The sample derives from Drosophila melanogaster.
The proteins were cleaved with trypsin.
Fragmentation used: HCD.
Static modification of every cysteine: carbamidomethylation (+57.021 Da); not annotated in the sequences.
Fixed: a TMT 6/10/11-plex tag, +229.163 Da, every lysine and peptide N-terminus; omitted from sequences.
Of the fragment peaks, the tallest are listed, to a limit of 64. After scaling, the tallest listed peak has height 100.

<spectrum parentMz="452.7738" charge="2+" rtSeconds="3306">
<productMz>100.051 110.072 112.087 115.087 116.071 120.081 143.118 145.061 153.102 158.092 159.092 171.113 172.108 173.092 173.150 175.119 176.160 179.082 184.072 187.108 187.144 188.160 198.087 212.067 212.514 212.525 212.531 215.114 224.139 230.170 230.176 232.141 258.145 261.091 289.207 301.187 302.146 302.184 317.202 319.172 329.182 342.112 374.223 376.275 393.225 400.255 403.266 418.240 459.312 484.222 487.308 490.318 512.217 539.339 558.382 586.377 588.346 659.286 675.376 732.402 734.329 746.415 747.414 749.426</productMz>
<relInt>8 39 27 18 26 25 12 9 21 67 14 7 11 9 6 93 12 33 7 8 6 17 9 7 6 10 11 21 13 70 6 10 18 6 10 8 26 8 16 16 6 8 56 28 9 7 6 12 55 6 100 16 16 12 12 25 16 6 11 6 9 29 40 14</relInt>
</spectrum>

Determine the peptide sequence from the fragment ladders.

The uncharged mass of the precursor at m/z 452.7738 (2+) is 903.533 Da.

Starting from water plus a proton (19.018), the y series reads from the C-terminus:
y1 175.119: +156.101 = R
y2 232.141: +57.022 = G
y3 319.172: +87.031 = S
y4 418.240: +99.068 = V
y6 588.346: +170.106 = a gap, perhaps A + V, or G + L/I
Gap from the last y ion to MH+: 316.19 = S with the terminal +229.16

b ions, from the N-terminus, starting at a proton (1.007):
b1 317.202: +316.195 = S with the terminal +229.16
b2 374.223: +57.021 = G
b3 487.308: +113.085 = L/I
b4 586.377: +99.069 = V
MH+ minus water minus the last b ion: 300.15 = a stretch that the mass alone does not identify

The matched peptide reads SGLVSGR and has a calculated mass of 903.534 Da. Note that the steps do not separate L from I.

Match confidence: 99%
Assigned peaks: y1 = 175.119, y2 = 232.141, y3 = 319.172, y4 = 418.240, y6 = 588.346, b1 = 317.202, b2 = 374.223, b3 = 487.308, b4 = 586.377, y1-NH3 = 158.092, y2-NH3 = 215.114, y3-NH3 = 302.146, a1 = 289.207, a3 = 459.312, a4 = 558.382, int(GL-CO) = 143.118, int(SG) = 145.061, int(GL) = 171.113, int(VS) = 187.108, imm. R-NH3 = 112.087, intact tag = 230.170